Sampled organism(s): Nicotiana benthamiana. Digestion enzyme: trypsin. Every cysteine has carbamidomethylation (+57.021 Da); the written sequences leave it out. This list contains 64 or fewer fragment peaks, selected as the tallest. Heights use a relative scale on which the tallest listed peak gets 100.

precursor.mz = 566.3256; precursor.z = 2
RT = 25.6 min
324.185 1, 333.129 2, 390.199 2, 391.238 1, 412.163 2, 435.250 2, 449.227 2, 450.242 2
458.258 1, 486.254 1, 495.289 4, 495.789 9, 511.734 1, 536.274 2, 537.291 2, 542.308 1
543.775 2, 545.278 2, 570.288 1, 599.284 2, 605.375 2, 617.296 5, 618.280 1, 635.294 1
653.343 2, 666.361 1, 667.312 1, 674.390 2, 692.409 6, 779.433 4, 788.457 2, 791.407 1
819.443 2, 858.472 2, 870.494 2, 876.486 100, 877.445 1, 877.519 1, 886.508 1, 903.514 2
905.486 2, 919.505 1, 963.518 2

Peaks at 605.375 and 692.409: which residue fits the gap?
The residue mass of serine (S) is 87.032, which matches the gap of 87.034.

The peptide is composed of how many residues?
Peptide length = 11 residues.

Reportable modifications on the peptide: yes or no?
Nope.

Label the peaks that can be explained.
391.238  y3
486.254  int PSSTI
495.289  y9²⁺
605.375  y5
617.296  int PSSTIM
674.390  y6-H2O
692.409  y6
779.433  y7
858.472  y8-H2O
876.486  y8

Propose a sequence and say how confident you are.
1. AALPSSTIMIK (prob. 0.99)

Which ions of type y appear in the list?
y3, y5, y6, y7, y8 and y9.

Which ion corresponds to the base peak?
That peak, m/z 876.486, is y8: the last 8 residues (PSSTIMIK), charge 1+.

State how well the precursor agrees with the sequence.
The m/z calculates to 566.3257, so the error is -0.3 ppm.

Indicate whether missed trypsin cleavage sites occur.
There are none.